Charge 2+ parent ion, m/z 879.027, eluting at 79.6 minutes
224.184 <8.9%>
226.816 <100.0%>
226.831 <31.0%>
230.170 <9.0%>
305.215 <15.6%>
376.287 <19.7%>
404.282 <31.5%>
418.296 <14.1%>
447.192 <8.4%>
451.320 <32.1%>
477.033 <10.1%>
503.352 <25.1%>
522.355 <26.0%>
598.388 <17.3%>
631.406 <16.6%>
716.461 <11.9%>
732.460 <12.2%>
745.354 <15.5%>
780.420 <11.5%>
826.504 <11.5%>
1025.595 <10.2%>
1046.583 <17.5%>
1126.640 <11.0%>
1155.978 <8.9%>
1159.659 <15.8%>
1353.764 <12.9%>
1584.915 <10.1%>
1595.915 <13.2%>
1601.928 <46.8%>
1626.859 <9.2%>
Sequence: (tmtpro)-VVQTAQDLFK(tmtpro) - 99%
Modifications: a TMTpro tag on the N-terminus and a TMTpro tag on K10 | Elemental formula: C68[13C]14H135N15[15N]4O22 | Calculated monoisotopic mass: 1756.0380 Da | Matched intensity: 43% | Bond coverage: 8 of 9 | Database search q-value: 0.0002 | Protein's organism: Bdellovibrio bacteriovorus | Precursor neutral mass: 1756.039 Da
Annotated peaks: y(1) (451.32) | b(1) (404.28) | b(2) (503.35) | a(1) (376.29) | b(7) (1046.58) | y(2) (598.39) | b(3) (631.41) | b(8) (1159.66) | whole tag (305.22) | y(9) (1353.76) | b(4) (732.46) | y(4) (826.50) | y(7) (1126.64) | y(6) (1025.60)

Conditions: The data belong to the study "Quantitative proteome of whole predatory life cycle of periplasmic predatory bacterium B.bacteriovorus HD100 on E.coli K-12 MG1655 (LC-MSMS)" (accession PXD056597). Sample origin: Bdellovibrio bacteriovorus HD100. The sample: strain: HD100 and K-12 MG1655; material: cell pellet; genotype: wild type; medium: Ca/HEPES buffer. Proteins were digested with trypsin. For these measurements the instrument was Orbitrap Fusion Lumos.